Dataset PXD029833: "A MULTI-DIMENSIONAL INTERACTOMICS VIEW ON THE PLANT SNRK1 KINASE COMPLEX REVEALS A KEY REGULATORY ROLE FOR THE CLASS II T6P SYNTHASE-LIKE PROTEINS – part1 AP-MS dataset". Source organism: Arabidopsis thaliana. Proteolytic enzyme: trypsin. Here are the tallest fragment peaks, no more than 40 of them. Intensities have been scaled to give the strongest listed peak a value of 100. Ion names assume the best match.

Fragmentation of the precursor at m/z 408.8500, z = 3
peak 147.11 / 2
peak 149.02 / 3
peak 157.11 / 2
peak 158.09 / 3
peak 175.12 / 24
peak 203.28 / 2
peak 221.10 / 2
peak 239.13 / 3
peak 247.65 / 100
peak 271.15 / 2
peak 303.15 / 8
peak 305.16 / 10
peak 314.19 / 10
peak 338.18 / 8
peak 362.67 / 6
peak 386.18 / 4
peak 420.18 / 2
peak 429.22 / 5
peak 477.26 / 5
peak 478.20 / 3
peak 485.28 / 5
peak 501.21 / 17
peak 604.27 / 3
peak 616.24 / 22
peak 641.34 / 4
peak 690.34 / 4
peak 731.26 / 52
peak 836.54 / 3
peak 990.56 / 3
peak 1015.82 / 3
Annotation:
ion	m/z
y1	175.12
y3 2+	247.65
y4 2+	305.16
y5 2+	362.67
y6 2+	420.18
b3	271.15
b4	386.18
b5	501.21
b6	616.24
b7	731.26
y1-H2O	157.11
y1-NH3	158.09
y2-NH3	314.19
y3-NH3	477.26
y3-NH3 2+	239.13
Plausible peptides:
1. GGRDDDDYRR - 99%
Calculated monoisotopic mass: 1223.5279 Da | Precursor mass error: +0.2 ppm | Share of listed intensity explained: 83% | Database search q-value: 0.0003 | Precursor neutral mass: 1223.528 Da | Residues the ladder does not order: G1-R3, Y8-R9